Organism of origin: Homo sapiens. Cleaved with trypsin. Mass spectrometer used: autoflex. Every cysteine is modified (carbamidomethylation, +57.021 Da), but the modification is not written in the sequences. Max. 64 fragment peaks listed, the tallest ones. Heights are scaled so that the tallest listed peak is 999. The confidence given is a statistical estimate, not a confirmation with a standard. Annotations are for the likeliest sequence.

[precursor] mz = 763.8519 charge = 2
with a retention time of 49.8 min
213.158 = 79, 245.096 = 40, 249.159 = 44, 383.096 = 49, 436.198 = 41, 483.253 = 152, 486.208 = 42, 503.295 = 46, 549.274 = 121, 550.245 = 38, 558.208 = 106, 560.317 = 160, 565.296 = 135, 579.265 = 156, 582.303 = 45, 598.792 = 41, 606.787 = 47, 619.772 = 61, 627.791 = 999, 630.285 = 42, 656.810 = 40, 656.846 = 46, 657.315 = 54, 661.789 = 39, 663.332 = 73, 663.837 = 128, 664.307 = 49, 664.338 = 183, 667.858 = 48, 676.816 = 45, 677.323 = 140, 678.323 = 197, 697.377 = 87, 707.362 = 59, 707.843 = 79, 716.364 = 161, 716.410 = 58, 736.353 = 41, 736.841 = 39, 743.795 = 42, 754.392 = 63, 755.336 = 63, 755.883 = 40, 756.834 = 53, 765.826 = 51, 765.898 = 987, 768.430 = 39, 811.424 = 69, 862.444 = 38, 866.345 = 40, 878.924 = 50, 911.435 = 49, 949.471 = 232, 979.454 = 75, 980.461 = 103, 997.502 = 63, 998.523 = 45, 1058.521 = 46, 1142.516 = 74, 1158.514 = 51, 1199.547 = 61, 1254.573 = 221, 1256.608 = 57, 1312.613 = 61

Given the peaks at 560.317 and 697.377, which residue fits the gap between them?
Measured gap 137.060 versus residue mass 137.059: a match to histidine (H).

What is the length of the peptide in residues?
Its length is 12 residues.

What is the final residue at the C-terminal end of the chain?
Arginine, R.

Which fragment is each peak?
y4 = 503.295 | y5 = 560.317 | y9^2 = 579.265 | y10^2 = 627.791 | y11^2 = 677.323 | y6 = 697.377 | parent-NH3^2 = 755.336 | y7 = 811.424 | y8-NH3 = 980.461 | y8 = 997.502 | y10 = 1254.573

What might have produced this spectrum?
[Acetyl]-MVPCWNHGNITR (99%)
Another precursor seems to contribute: IVLGYTEAELCTR (2+, m/z 762.89): y3 = 436.198 | y5 = 678.323 | y8 = 979.454 | y9 = 1142.516 | y10 = 1199.547